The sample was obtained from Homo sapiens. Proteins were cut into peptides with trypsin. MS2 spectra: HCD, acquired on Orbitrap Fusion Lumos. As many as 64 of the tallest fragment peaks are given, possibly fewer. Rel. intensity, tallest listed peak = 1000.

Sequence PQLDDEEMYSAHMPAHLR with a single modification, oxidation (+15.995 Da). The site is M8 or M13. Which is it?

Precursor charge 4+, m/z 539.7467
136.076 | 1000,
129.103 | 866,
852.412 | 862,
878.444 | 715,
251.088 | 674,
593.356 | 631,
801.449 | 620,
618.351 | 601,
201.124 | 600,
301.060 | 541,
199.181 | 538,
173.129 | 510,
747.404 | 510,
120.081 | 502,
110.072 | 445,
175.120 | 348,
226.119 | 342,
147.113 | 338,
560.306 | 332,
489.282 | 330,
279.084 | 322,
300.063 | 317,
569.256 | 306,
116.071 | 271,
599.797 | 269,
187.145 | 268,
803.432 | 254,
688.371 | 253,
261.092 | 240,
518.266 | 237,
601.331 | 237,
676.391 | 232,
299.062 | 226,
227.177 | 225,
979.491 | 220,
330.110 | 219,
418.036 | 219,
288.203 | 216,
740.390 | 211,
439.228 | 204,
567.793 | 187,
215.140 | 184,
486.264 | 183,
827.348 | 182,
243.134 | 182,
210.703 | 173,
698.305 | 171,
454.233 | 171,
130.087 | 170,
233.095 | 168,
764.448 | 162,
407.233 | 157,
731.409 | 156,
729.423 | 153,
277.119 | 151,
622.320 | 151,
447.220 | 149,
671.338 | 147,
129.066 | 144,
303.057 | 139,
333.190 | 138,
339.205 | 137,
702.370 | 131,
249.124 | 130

On the basis of y9^2 at 518.266, y10^2 at 599.797 and y6 at 740.390, the site that fits is M13, not M8. Site: M13. Peptide: PQLDDEEMYSAHM[+15.9949]PAHLR.

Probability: 0.99
Explained peaks: immonium H = 110.072 | immonium Y = 136.076 | y1 = 175.120 | b2 = 226.119 | y2 = 288.203 | b3 = 339.205 | y7-64^2 = 407.233 | y7^2 = 439.228 | b4 = 454.233 | y9-64^2 = 486.264 | y9^2 = 518.266 | b5 = 569.256 | y5 = 593.356 | y10^2 = 599.797 | y6-64 = 676.391 | b6 = 698.305 | y6 = 740.390 | b7 = 827.348